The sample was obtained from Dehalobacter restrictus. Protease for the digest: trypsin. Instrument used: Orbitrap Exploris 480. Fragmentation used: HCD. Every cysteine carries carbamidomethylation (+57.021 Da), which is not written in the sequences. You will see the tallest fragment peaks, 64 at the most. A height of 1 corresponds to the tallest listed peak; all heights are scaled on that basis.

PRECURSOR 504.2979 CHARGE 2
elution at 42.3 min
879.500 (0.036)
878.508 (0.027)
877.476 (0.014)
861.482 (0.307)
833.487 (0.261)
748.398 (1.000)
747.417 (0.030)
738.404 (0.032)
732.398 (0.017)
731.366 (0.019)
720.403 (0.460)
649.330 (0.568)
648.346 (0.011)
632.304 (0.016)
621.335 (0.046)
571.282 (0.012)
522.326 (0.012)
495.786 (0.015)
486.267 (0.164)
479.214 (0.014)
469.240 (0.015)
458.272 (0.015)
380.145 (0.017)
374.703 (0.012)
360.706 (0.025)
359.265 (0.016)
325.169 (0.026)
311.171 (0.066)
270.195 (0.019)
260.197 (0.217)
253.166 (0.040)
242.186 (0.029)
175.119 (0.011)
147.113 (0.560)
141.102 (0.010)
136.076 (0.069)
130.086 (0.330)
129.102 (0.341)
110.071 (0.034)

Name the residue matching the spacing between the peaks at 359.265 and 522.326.
The spacing of 163.061 matches tyrosine (Y), whose residue mass is 163.063.

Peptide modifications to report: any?
No, none to report.

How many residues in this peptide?
8 residues.

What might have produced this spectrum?
- LRSEYVIK [99%]

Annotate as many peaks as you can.
147.113: y1
260.197: y2
359.265: y3
522.326: y4
738.404: y6
270.195: b2
486.267: b4
649.330: b5
325.169: b5++
748.398: b6
374.703: b6++
861.482: b7
129.102: y1-H2O
130.086: y1-NH3
242.186: y2-H2O
877.476: y7-NH3
253.166: b2-NH3
469.240: b4-NH3
632.304: b5-NH3
731.366: b6-NH3
458.272: a4
621.335: a5
720.403: a6
833.487: a7
495.786: prec-NH3++
380.145: int. SEY
479.214: int. SEYV
136.076: Y immonium

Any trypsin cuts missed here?
Number missed: 1, directly after R2.

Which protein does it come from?
Aspartate--tRNA(Asp/Asn) ligase (aspS, A0A857DHC8), residues 66 to 73.

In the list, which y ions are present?
y1, y2, y3, y4 and y6.